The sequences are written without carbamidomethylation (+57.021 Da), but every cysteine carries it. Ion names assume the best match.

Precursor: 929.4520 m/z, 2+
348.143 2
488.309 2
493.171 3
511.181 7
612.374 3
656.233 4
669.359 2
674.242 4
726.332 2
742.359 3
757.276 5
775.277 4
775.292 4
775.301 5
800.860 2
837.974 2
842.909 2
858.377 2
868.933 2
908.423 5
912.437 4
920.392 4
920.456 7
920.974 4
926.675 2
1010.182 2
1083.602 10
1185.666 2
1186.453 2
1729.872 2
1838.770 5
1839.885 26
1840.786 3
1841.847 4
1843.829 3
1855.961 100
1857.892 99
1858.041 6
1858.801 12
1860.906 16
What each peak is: 488.309 -> y4, 1083.602 -> y10, 511.181 -> b4, 674.242 -> b5 +Y, 775.292 -> b6 +T, 1186.453 -> b10, 493.171 -> b4-H2O, 656.233 -> b5-H2O, 757.276 -> b6-H2O, 726.332 -> b13-H2O++, 920.456 -> parent-H2O++, 1857.892 -> parent
Possible identities:
#1 EHDEYTPDAQAIVELK - very likely
Modifications: none; Calculated mass: 1856.8792 Da; Intensity explained: 39%; Backbone bonds with an ion: 5 of 15; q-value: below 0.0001; Source protein: Thioredoxin (D1632_11030, A0A3M7LDF9); Species: Chryseobacterium nematophagum

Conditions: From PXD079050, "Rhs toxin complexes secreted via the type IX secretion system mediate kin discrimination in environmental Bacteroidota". Source species: Chryseobacterium nematophagum. Sample conditions: material: culture supernatant (secreted proteins); time: overnight culture; extract: TCA precipitation. The protease here was trypsin. Source instrument: timsTOF HT.